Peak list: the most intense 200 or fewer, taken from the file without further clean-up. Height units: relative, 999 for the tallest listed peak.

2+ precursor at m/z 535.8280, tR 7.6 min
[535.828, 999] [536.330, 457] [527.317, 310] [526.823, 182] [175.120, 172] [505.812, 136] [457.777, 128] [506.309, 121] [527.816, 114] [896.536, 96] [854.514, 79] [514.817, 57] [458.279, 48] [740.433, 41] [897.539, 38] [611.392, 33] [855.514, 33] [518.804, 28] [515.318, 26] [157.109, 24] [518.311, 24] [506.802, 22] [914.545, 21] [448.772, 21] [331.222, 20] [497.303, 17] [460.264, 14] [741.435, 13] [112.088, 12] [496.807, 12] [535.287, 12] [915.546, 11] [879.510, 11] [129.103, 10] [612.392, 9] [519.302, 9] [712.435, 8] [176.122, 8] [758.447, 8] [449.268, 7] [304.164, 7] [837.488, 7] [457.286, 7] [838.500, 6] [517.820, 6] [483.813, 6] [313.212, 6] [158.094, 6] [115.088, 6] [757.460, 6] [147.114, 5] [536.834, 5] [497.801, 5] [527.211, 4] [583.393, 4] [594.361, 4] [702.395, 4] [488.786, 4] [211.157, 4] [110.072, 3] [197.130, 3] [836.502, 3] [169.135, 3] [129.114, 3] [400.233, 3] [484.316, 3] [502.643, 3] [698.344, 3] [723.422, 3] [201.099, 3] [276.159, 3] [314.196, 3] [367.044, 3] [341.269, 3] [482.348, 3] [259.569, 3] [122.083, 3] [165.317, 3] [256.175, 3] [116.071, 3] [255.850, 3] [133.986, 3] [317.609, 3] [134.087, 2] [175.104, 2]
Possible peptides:
1. RVLLEERR - 0.98
Mods: none | Formula: C45H83N17O13 | Calculated monoisotopic mass: 1069.6356 Da | Mass error: +5.4 ppm | Cleavages seen: 7 of 7 | Stretches of unproven order: none
Labelled peaks:
112.088 → Imm-R-NH3
129.114 → a1
157.109 → y1-H2O
158.094 → y1-NH3
175.120 → y1
176.122 → y1 13C
256.175 → b2
313.212 → y2-H2O
314.196 → y2-NH3
331.222 → y2
341.269 → a3
448.772 → b7(2+)
449.268 → y7-NH3(2+)
457.777 → y7(2+)
458.279 → y7(2+) 13C
460.264 → y3
482.348 → b4
526.823 → parent-H2O(2+)
527.317 → parent-NH3(2+)
527.816 → parent-NH3(2+) 13C
535.828 → parent(2+)
536.330 → parent(2+) 13C
536.834 → parent(2+) 13C2
583.393 → a5
594.361 → b5-NH3
611.392 → b5
612.392 → b5 13C
702.395 → y5
712.435 → a6
740.433 → b6
741.435 → b6 13C
879.510 → b7-NH3
896.536 → b7
897.539 → b7 13C
914.545 → y7
915.546 → y7 13C

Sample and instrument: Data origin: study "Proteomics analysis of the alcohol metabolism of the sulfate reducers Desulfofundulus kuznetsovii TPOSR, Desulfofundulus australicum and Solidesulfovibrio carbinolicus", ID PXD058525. Recorded for this sample: material: cells; genotype: wild type; treatment: electron donor: ethanol; dose: 20 mM; medium: sulfate basal medium with cobalt and vitamin B12; time: mid-exponential phase. The proteins underwent trypsin digestion. Mass spectrometer Orbitrap Exploris 480, fragmentation HCD.